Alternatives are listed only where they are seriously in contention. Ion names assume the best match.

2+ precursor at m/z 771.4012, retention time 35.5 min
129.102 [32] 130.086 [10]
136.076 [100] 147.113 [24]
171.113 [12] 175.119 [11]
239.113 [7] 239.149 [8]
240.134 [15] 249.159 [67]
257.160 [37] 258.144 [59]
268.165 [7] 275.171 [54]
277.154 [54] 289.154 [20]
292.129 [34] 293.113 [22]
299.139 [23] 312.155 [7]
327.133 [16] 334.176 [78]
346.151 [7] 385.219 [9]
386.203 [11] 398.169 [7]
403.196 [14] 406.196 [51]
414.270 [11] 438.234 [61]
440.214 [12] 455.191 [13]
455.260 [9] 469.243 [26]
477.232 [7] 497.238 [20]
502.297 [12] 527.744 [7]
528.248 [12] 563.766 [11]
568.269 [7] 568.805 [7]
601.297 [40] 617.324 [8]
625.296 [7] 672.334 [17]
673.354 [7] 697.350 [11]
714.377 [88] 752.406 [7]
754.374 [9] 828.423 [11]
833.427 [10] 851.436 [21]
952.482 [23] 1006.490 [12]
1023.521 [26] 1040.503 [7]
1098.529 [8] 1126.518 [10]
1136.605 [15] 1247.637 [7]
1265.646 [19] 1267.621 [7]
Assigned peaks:
y1-H2O 129.102
y1-NH3 130.086
Imm-Y 136.076
y1 147.113
internal-TH 239.113
a2 249.159
y2-H2O 257.160
y2-NH3 258.144
y2 275.171
b2 277.154
internal-YE 293.113
internal-PDV 312.155
y3-H2O 385.219
y3-NH3 386.203
b3 406.196
internal-PDVQ 440.214
internal-YELA 477.232
y4 502.297
internal-PDVQQ 568.269
y10++ 568.805
y5 617.324
b6-H2O 673.354
y6-NH3 697.350
y6 714.377
b7 828.423
y7-H2O 833.427
y7 851.436
y8 952.482
y9-NH3 1006.490
y9 1023.521
b9 1040.503
y10 1136.605
y11-H2O 1247.637
y11 1265.646
b11 1267.621
Top candidate: IYELATHPDVQQK - 80%; alternatively LYELATHPDVQQK - 15%
The I/L forms fit the peaks equally well.
Measured neutral mass: 1540.788 Da

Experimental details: This sample is of Homo sapiens origin. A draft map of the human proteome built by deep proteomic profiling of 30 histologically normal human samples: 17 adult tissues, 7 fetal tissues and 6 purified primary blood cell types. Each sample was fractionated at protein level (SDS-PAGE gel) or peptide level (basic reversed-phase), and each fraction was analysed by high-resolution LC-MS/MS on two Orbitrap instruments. Conditions of this sample: clinical group: histologically normal; time: fetal; material: liver; extract: basic reversed-phase peptide fractionation; method: basic reversed-phase fractionation, LTQ Orbitrap Elite; fraction: 06. Fragmentation used: HCD.